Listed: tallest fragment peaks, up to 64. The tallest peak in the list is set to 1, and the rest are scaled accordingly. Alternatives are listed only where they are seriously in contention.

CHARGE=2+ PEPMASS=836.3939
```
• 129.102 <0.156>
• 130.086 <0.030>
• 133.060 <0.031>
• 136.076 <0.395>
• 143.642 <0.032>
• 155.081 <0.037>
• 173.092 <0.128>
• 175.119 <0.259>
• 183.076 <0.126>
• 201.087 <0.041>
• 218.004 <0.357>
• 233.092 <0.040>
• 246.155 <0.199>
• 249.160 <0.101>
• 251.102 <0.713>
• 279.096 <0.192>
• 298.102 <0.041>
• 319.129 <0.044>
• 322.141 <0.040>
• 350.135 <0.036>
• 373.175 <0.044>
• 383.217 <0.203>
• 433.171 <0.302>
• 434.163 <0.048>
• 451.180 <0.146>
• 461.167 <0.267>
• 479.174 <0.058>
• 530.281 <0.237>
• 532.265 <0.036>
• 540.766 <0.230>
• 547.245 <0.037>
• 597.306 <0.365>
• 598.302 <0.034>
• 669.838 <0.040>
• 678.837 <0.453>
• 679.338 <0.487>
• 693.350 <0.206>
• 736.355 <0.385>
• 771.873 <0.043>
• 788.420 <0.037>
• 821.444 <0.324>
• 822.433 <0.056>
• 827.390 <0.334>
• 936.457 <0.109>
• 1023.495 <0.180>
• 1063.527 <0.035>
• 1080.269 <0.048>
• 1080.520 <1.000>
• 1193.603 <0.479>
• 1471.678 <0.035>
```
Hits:
- EAN(deam)YIGSDKYFHAR | almost certain
Mods: deamidation on N3
Chemical formula: C75H106N20O24
Monoisotopic mass: 1670.7689 Da
Precursor error: +2.6 ppm
Matched intensity: 83%
Backbone bonds with an ion: 13 of 13
Observed mass: 1670.773 Da
Residues the ladder does not order: none
Peak labels:
```
• 129.102 <0.156> unknown
• 130.086 <0.030> unknown
• 133.060 <0.031> unknown
• 136.076 <0.395> Imm-Y
• 143.642 <0.032> unknown
• 155.081 <0.037> unknown
• 173.092 <0.128> a2
• 175.119 <0.259> y1
• 183.076 <0.126> b2-18
• 201.087 <0.041> b2
• 218.004 <0.357> unknown
• 233.092 <0.040> unknown
• 246.155 <0.199> y2
• 249.160 <0.101> unknown
• 251.102 <0.713> N(deam)Y-28 internal
• 279.096 <0.192> N(deam)Y internal
• 298.102 <0.041> b3-18
• 319.129 <0.044> unknown
• 322.141 <0.040> unknown
• 350.135 <0.036> AN(deam)Y internal
• 373.175 <0.044> unknown
• 383.217 <0.203> y3
• 433.171 <0.302> unknown
• 434.163 <0.048> unknown
• 451.180 <0.146> a4
• 461.167 <0.267> b4-18
• 479.174 <0.058> b4
• 530.281 <0.237> y4
• 532.265 <0.036> unknown
• 540.766 <0.230> y9(2+)
• 547.245 <0.037> unknown
• 597.306 <0.365> y10(2+)
• 598.302 <0.034> unknown
• 669.838 <0.040> y11-18(2+)
• 678.837 <0.453> y11(2+)
• 679.338 <0.487> y11(2+) isotope
• 693.350 <0.206> y5
• 736.355 <0.385> y12(2+)
• 771.873 <0.043> y13(2+)
• 788.420 <0.037> unknown
• 821.444 <0.324> y6
• 822.433 <0.056> unknown
• 827.390 <0.334> p-18(2+)
• 936.457 <0.109> y7
• 1023.495 <0.180> y8
• 1063.527 <0.035> unknown
• 1080.269 <0.048> unknown
• 1080.520 <1.000> y9
• 1193.603 <0.479> y10
• 1471.678 <0.035> y12
```

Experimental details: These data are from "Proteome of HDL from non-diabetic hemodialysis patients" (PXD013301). Derived from Homo sapiens. Sample conditions: material: HDL from plasma; clinical group: hemodialysis, non-diabetic. Enzyme used for proteolysis: trypsin. MS/MS acquired on Q Exactive.